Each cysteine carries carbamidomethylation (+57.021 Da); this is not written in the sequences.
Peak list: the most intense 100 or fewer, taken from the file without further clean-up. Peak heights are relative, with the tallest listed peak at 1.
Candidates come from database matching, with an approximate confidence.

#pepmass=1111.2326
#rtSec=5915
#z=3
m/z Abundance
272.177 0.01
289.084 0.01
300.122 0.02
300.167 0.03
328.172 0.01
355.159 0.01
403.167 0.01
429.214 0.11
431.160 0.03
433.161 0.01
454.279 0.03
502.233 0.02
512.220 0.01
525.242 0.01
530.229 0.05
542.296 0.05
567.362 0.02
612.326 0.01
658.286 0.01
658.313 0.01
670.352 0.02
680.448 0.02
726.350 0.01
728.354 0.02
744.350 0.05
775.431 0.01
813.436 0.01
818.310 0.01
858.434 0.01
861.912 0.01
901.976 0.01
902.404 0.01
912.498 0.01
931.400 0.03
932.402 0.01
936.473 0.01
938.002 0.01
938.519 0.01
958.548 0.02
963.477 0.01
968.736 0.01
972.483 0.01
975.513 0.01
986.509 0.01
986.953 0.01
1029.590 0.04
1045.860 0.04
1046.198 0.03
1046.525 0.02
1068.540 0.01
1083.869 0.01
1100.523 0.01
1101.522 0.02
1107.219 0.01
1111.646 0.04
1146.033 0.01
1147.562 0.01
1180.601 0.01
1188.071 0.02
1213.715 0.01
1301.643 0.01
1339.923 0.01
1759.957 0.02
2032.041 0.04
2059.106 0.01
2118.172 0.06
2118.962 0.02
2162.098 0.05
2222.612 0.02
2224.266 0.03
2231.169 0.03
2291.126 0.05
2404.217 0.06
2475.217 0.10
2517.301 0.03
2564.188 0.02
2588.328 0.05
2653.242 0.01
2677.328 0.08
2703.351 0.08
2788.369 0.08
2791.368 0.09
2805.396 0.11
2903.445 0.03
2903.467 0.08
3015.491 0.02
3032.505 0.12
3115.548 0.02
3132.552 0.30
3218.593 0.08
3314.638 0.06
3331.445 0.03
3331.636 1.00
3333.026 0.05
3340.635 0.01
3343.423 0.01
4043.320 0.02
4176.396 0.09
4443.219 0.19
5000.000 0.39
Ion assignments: 3032.505 y27 | 429.214 b3 | 2475.217 y22 | 2903.467 y26 | 3218.593 y28 | 2703.351 y24 | 744.350 b6 | 2588.328 y23 | 542.296 b4 | 1029.590 y9 | 300.167 b2 | 2231.169 y20 | 454.279 y4 | 567.362 y5 | 958.548 y8 | 1759.957 y15 | 3015.491 b26 | 2118.962 b18 | 1101.522 b9 | 680.448 y6 | 2059.106 y18 | 972.483 b8 | 726.350 b6-H2O | 1180.601 y21 2+ | 1213.715 y11 | 938.002 y16 2+ | 272.177 a2
Suggested sequence: IWELSDIDEDGALDRNEFAIAMFLIHGLK (confidence 99%)
Chemical formula: C151H231N37O46S
Precursor mass error: +5.0 ppm
Matched intensity: 23%
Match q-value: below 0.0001

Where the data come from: The sample was taken from Adineta vaga. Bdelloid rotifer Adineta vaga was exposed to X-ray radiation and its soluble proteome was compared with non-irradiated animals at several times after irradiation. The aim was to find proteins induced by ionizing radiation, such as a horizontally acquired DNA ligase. Recorded for this sample: material: whole animal soluble protein extract. Digestion was done with trypsin. The spectra were recorded on timsTOF Pro.